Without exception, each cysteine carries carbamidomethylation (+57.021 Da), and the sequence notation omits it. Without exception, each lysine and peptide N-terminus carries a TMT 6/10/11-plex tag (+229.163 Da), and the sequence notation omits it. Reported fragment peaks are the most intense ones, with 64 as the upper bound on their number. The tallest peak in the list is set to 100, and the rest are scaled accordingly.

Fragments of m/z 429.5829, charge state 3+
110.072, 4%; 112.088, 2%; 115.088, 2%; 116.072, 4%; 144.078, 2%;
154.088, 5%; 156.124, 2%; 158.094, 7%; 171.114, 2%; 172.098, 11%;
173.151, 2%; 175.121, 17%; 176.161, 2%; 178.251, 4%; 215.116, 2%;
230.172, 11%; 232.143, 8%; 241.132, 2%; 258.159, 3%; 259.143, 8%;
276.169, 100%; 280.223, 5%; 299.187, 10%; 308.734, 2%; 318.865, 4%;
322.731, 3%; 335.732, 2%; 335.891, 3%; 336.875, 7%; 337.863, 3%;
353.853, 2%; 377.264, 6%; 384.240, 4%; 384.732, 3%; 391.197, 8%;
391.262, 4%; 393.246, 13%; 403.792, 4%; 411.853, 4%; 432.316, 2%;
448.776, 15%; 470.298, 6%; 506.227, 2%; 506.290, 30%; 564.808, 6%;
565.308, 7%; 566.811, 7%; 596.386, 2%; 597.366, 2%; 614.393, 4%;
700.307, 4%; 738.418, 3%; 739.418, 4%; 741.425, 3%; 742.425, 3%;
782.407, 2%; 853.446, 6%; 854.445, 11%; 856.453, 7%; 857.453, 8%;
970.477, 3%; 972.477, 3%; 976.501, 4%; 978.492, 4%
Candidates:
* KGHDDTR (prob. 99%)
Elemental formula: C48[13C]8H93N15[15N]2O17
Calculated mass: 1285.7144 Da
Error: +9.6 ppm
Cleavages seen: 6 of 6
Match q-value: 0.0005
Protein match: Peptide chain release factor 3 (prfC, B8G1M0)
Organism: Desulfitobacterium hafniense
Order not fixed by the main ion series: none
Fragment assignments: 175.121 [y1], 276.169 [y2], 391.197 [y3], 506.227 [y4], 700.307 [y6], 322.731 [b2^2+], 391.262 [b3^2+], 448.776 [b4^2+], 506.290 [b5^2+], 158.094 [y1-17], 258.159 [y2-18], 259.143 [y2-17], 110.072 [immonium H], 112.088 [immonium R-17], 230.172 [cleaved tag]

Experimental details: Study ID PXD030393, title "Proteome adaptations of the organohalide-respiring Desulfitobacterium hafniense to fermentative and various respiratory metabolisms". The sample was prepared from Desulfitobacterium hafniense DCB-2. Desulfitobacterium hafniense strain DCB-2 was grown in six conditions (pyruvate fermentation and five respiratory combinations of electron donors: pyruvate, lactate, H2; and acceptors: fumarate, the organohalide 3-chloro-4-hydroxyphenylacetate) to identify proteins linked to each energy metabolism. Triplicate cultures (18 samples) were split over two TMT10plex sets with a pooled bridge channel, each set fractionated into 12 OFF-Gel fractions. Conditions of this sample: strain: DCB-2; material: cells; extract: OFF-Gel peptide fraction; fraction: 09. The protease here was trypsin. MS/MS on Orbitrap Fusion Lumos, fragmentation by HCD.